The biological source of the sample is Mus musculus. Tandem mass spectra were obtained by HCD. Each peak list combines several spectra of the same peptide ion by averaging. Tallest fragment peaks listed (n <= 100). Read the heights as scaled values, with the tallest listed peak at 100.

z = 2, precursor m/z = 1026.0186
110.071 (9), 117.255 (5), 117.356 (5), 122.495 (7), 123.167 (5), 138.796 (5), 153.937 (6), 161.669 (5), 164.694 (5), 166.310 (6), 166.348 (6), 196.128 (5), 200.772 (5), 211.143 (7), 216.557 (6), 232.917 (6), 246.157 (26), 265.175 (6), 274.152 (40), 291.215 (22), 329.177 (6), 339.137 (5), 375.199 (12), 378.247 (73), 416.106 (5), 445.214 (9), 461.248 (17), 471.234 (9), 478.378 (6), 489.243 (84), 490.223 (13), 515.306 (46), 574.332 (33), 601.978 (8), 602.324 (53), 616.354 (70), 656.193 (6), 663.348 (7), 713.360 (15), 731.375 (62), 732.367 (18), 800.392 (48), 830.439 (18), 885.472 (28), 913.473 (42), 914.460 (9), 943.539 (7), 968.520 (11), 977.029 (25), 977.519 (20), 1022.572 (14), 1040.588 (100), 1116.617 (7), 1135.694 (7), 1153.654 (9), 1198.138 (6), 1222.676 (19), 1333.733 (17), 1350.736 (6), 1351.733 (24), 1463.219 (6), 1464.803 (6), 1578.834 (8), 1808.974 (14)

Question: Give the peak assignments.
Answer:
  291.215 y1
  378.247 y2
  515.306 y3
  616.354 y4
  943.539 y7
  1040.588 y8
  274.152 b1
  375.199 b2
  489.243 b3
  602.324 b4
  731.375 b5
  1022.572 y8-H2O
  1351.733 y11-H3PO4
  471.234 b3-H2O
  713.360 b5-H2O
  800.392 b6-H3PO4
  913.473 b7-H3PO4
  1222.676 b10-H3PO4
  246.157 a1
  461.248 a3
  574.332 a4
  977.029 precursor-H3PO4++
  211.143 internal LP
  329.177 internal TNL
  663.348 internal PLVDTH
  110.071 immonium H
  732.367 b5 iso1
  977.519 precursor-H3PO4++ iso1

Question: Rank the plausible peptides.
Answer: [iTRAQ4plex]-ETNLES[Phospho]LPLVDTHSK[iTRAQ4plex]
Chance of being right: 99%

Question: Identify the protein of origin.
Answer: Vimentin (Vim, P20152), residues 425 to 439.

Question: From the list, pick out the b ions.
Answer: b1, b2, b3, b4 and b5.

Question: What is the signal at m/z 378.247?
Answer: For m/z 378.247, the assignment is y2: the last 2 residues (SK), charge 1+.

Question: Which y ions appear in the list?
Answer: y1, y2, y3, y4, y7 and y8.